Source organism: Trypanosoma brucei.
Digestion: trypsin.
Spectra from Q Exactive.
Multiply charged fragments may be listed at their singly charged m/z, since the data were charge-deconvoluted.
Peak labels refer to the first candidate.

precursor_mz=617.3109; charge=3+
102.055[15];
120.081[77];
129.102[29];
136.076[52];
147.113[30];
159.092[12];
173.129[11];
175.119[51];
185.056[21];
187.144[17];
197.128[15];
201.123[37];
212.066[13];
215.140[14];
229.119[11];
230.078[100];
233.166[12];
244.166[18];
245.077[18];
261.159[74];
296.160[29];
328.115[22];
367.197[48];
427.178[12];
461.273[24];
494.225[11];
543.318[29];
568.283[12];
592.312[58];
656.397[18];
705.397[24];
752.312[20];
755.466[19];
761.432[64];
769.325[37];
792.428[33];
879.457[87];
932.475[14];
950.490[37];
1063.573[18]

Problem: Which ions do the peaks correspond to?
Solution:
102.055  imm. E
129.102  y1-H2O
147.113  y1
212.066  b2-H2O
230.078  b2
461.273  y4
592.312  y5
705.397  y6
769.325  b7-H2O
792.428  y7
879.457  y8
932.475  y9-H2O
950.490  y9
1063.573  y10

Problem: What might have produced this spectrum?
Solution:
1) DNLDETVLASSIMNTVK (high, 99%)

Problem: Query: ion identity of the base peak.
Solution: The peak at m/z 230.078 comes from b2, that is, the first 2 residues (DN), charge 1+.

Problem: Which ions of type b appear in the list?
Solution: b2.

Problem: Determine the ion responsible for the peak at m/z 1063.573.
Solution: The ion y10 gives the peak at m/z 1063.573; it corresponds to the last 10 residues (LASSIMNTVK), charge 1+.